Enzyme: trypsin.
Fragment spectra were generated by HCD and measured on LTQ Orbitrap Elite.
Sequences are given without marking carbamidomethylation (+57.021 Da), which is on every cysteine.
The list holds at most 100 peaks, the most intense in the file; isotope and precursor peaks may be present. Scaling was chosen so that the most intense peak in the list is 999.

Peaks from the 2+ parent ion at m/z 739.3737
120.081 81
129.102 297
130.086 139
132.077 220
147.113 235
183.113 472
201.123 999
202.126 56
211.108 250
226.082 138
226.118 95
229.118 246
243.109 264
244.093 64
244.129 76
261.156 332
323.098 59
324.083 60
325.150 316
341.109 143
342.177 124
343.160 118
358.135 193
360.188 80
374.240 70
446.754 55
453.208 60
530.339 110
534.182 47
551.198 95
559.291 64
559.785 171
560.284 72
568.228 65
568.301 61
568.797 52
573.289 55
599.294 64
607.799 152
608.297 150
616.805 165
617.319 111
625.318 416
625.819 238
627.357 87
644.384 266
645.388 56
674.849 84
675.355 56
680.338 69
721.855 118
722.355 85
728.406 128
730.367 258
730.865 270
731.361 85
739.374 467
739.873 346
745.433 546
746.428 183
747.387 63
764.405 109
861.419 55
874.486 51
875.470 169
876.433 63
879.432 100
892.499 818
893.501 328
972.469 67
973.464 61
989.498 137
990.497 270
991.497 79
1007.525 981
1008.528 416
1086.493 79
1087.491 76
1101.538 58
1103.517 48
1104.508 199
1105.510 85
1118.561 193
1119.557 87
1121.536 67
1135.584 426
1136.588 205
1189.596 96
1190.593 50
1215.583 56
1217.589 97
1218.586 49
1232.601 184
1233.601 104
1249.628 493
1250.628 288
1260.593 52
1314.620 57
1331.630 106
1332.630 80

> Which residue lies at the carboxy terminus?
That is lysine (K).

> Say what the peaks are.
147.113 y1 +K, 261.156 y2 +N, 374.240 y3 +I, 530.339 y4 +R, 644.384 y5 +N, 745.433 y6 +T, 892.499 y7 +F, 446.754 y7^2+, 1007.525 y8 +D, 1135.584 y9 +Q, 568.301 y9^2+, 1249.628 y10 +N, 625.318 y10^2+, 674.849 y11^2+ +V, 229.118 b2 +EV, 343.160 b3 +N, 1104.508 b9, 1217.589 b10 +I, 1331.630 b11 +N, 129.102 y1-18, 130.086 y1-17, 244.129 y2-17, 627.357 y5-17, 728.406 y6-17, 874.486 y7-18, 875.470 y7-17, 990.497 y8-17, 1118.561 y9-17, 559.291 y9-18^2+, 559.785 y9-17^2+, 1232.601 y10-17, 616.805 y10-17^2+, 211.108 b2-18, 325.150 b3-18, 453.208 b4-18, 1086.493 b9-18, 201.123 a2, 1189.596 a10, 730.367 prec-18^2+, 730.865 prec-17^2+, 739.374 prec^2+, 243.109 NQ internal, 244.093 QD internal, 342.177 VNQ internal, 358.135 NQD internal, 120.081 immonium F, 202.126 a2 M+1, 560.284 y9-17^2+ M+1, 625.819 y10^2+ M+1, 645.388 y5 M+1, 675.355 y11^2+ M+1, 731.361 prec-17^2+ M+1, 739.873 prec^2+ M+1, 893.501 y7 M+1, 991.497 y8-17 M+1, 1008.528 y8 M+1, 1087.491 b9-18 M+1, 1105.510 b9 M+1, 1119.557 y9-17 M+1, 1136.588 y9 M+1, 1190.593 a10 M+1, 1218.586 b10 M+1, 1233.601 y10-17 M+1, 1250.628 y10 M+1, 1332.630 b11 M+1

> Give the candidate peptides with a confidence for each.
EVNQDFTNRINK - 0.99

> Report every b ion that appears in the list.
b2, b3, b9, b10 and b11.